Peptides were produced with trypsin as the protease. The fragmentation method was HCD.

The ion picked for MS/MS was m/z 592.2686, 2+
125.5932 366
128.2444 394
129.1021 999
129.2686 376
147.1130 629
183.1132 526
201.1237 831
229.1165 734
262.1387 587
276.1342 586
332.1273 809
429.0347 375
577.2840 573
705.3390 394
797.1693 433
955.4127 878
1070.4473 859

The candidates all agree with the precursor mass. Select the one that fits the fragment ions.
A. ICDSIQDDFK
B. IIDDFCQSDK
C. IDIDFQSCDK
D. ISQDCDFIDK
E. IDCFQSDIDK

E

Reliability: near certain
Fragment assignments: 129.1021 (y1-H2O); 147.1130 (y1); 201.1237 (a2); 229.1165 (b2); 262.1387 (y2); 276.1342 (int FQ); 332.1273 (b3); 577.2840 (y5); 705.3390 (y6); 955.4127 (y8); 1070.4473 (y9)